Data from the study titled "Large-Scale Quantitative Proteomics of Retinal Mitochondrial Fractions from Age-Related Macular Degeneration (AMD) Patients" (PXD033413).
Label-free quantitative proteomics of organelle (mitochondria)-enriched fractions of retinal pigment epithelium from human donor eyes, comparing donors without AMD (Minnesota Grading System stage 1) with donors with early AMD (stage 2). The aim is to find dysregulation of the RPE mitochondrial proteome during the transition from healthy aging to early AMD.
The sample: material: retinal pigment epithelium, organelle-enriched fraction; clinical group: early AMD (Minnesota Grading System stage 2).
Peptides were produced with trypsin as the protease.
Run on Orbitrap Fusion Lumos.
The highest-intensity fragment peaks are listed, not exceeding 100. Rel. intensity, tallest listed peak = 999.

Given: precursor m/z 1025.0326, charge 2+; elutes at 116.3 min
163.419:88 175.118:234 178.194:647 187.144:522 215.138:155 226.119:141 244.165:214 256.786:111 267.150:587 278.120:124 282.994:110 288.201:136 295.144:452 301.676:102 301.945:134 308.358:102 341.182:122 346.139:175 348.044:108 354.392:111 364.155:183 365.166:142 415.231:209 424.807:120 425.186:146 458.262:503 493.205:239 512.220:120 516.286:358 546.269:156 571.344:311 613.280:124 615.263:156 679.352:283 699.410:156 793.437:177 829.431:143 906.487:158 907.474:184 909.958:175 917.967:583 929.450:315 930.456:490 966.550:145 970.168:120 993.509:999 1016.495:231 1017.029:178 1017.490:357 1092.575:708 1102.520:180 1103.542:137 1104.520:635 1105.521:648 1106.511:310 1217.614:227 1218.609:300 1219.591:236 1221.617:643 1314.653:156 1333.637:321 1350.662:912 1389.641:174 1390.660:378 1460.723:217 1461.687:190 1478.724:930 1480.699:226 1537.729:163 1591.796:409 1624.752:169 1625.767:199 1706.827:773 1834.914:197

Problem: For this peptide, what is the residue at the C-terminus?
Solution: Arginine, R.

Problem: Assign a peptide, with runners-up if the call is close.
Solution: TIKDLQEEVSNLYNNIR
Reliability: very high, 99%

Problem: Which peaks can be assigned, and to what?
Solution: 175.118 y1+, 187.144 a2+, 215.138 b2+, 288.201 y2+, 458.262 b4+, 516.286 y4+, 571.344 b5+, 679.352 y5+, 699.410 b6+, 906.487 y7+, 917.967 y15++, 929.450 b16-NH3++, 993.509 y8+, 1092.575 y9+, 1221.617 y10+, 1333.637 y11-NH3+, 1350.662 y11+, 1460.723 y12-H2O+, 1461.687 y12-NH3+, 1478.724 y12+, 1591.796 y13+, 1706.827 y14+, 1834.914 y15+

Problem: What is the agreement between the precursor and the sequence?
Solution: Against the calculated m/z of 1025.0342, the error is -1.6 ppm.

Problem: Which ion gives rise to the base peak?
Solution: At m/z 993.509 the ion is y8+, which denotes the last 8 residues (SNLYNNIR), charge 1+.